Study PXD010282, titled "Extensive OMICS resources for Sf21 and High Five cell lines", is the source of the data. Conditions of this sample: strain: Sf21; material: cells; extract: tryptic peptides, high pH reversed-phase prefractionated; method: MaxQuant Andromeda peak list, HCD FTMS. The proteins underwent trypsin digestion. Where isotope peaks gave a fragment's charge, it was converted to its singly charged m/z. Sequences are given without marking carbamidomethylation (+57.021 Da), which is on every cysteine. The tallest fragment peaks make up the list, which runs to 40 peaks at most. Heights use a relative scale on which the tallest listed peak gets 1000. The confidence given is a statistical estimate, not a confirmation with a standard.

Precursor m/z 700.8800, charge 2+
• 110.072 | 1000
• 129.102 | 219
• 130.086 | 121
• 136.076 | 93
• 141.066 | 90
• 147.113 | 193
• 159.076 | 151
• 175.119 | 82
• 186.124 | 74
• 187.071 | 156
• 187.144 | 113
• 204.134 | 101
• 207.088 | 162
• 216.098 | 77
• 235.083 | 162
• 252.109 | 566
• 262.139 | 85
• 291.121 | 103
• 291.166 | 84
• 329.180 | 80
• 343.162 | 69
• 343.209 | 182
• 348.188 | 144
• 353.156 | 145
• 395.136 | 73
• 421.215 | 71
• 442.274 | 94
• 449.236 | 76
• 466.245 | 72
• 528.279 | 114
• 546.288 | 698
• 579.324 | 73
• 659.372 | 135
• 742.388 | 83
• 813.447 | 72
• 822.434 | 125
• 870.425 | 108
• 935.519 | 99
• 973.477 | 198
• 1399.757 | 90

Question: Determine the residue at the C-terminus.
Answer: K (lysine).

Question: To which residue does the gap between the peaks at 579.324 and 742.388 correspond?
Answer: Measured gap 163.064 versus residue mass 163.063: a match to tyrosine (Y).

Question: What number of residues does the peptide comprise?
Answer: 13 residues long.

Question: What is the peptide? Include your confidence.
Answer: HNTIIYLPTGSGK, probability 99%

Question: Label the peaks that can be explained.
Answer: [(110.072, "Imm-H"), (129.102, "y1-18"), (130.086, "y1-17"), (136.076, "Imm-Y"), (141.066, "internal TG-18"), (147.113, "y1"), (159.076, "internal TG"), (186.124, "y2-18"), (204.134, "y2"), (216.098, "internal NT"), (235.083, "b2-17"), (252.109, "b2"), (291.166, "y3"), (329.180, "internal NTI"), (343.162, "internal PTGS"), (348.188, "y4"), (353.156, "b3"), (449.236, "y5"), (466.245, "b4"), (528.279, "y6-18"), (546.288, "y6"), (579.324, "b5"), (659.372, "y7"), (742.388, "b6"), (822.434, "y8"), (935.519, "y9")]

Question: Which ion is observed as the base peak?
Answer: The peak at m/z 110.072 is the ion Imm-H, which here means the immonium ion of histidine.